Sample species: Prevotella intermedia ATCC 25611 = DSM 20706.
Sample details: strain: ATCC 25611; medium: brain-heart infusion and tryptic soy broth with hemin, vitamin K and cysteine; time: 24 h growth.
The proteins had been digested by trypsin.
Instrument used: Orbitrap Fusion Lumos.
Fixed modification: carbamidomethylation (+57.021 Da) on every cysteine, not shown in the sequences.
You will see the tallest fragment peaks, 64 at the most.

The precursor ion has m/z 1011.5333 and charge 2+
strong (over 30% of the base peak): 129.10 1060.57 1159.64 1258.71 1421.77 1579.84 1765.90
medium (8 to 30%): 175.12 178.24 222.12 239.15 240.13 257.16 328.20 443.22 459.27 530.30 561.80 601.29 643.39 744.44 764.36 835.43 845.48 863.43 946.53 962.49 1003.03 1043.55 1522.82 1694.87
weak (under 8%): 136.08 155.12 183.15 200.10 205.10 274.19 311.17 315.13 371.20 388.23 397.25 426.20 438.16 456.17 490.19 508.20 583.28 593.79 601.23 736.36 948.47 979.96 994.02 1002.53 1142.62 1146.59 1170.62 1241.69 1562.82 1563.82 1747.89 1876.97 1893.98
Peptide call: KQADGTYVVNTTTLAANVR
Chance of being right: 99%
PTMs: none; Molecular formula: C86H144N26O30; Mass error: -1.0 ppm; Explained intensity: 84%; Bond coverage: 18 of 18; Observed mass: 2021.052 Da
Identified fragments: y11 at 1159.64, y10 at 1060.57, y12 at 1258.71, y15 at 1579.84, y13 at 1421.77, y17 at 1765.90, b4 at 443.22, y9 at 946.53, y16 at 1694.87, b2-H2O at 239.15, b2-NH3 at 240.13, b8 at 863.43, y1 at 175.12, y7 at 744.44, b3 at 328.20, y8 at 845.48, y14 at 1522.82, y6 at 643.39, y5 at 530.30, b2 at 257.16, y4 at 459.27, b7 at 764.36, prec-NH3²⁺ at 1003.03, a8 at 835.43, b6 at 601.29, b9 at 962.49, y10-NH3 at 1043.55, y18 at 1893.98, imm(Y) at 136.08, y2 at 274.19, y3-NH3 at 371.20, int(QA) at 200.10, b6-H2O at 583.28, a7 at 736.36, y11-NH3 at 1142.62, b3-NH3 at 311.17, b4-NH3 at 426.20, y15-NH3 M+1 at 1563.82, int(QAD) at 315.13, y3 at 388.23, y17-H2O at 1747.89, y12-NH3 at 1241.69, prec-H2O²⁺ at 1002.53, y15-NH3 at 1562.82